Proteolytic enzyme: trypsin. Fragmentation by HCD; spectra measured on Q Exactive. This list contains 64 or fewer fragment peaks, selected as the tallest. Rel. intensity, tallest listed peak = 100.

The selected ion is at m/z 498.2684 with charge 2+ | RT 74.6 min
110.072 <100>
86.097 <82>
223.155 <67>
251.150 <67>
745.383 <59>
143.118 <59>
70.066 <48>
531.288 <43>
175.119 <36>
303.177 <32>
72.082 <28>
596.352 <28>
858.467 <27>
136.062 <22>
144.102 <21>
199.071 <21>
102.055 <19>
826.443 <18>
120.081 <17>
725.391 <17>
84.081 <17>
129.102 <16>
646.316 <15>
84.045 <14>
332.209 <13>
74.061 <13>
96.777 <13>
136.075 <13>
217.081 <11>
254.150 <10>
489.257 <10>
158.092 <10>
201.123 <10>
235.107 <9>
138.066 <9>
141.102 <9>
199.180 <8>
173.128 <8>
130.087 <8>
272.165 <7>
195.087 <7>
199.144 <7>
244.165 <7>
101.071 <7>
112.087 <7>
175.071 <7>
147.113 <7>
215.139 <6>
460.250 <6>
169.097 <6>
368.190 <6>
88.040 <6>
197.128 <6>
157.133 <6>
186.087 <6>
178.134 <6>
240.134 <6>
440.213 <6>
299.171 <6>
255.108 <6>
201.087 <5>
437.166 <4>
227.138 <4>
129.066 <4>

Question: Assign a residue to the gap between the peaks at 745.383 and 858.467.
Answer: The observed gap, 113.084, agrees with the residue mass of leucine or isoleucine (L/I), 113.084.

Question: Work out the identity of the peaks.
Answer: 72.082 is Imm-V; 86.097 is Imm-L/I; 88.040 is Imm-D; 101.071 is int. GA-CO; 110.072 is Imm-H; 112.087 is Imm-R-NH3; 129.066 is int. GA; 158.092 is y1-NH3; 175.119 is y1; 223.155 is a2; 251.150 is b2; 303.177 is y3; 332.209 is b3-H2O; 489.257 is parent-H2O++; 531.288 is y5; 646.316 is y6; 745.383 is y7; 858.467 is y8

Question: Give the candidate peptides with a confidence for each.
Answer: HLVDLDGAR (99%)

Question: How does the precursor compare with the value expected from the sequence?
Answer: Taking 498.2671 as the calculated m/z, the error equals +2.7 ppm.

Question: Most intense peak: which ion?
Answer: Peak m/z 110.072 -> Imm-H: the immonium ion of histidine.

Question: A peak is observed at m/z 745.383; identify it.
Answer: That peak, m/z 745.383, is y7: the last 7 residues (VDLDGAR), charge 1+.